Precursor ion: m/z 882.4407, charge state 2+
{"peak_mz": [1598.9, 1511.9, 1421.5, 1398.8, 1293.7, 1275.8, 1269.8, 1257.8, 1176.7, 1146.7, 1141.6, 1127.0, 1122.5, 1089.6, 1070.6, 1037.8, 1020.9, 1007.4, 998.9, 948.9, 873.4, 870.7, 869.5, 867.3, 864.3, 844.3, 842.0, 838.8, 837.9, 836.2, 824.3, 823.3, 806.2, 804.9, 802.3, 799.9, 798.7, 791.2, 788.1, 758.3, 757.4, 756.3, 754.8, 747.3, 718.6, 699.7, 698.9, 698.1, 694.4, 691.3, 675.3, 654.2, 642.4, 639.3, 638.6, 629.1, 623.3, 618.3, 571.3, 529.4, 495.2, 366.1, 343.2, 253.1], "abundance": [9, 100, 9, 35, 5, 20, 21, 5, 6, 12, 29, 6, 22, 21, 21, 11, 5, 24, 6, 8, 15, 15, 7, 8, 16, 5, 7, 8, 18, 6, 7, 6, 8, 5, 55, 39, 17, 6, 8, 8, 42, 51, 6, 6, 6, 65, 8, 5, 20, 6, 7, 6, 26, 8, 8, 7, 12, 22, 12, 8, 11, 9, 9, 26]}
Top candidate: [+229.1629]-IWLDPSEAQEISM[+15.9949]
Conf.: near certain, 99%
Modifications: a TMT 6/10/11-plex tag on the N-terminus and oxidation on M13
Calculated mass: 1762.8650 Da
Precursor error: +1.0 ppm
Bond coverage: 11 of 12
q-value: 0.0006
Specificity: one end was not made by the enzyme
Order not fixed by the main ion series: P5-S6
Ion assignments:
  253.1 y2
  366.1 y3
  495.2 y4
  623.3 y5
  694.4 y6
  823.3 y7
  1007.4 y9
  1122.5 y10
  1421.5 y12
  343.2 b1
  529.4 b2
  642.4 b3
  1070.6 b7
  1141.6 b8
  1269.8 b9
  1398.8 b10
  1511.9 b11
  1598.9 b12
  806.2 y7-NH3
  873.4 precursor-H2O 2+

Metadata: The biological material was derived from Paratrimastix pyriformis. The sample: material: cells; tmt channels: differential centrifugation subcellular fractions (LOPIT). The digest was prepared with trypsin. MS/MS on Orbitrap Fusion, fragmentation by CID. Fragment tolerance: 0.5 m/z.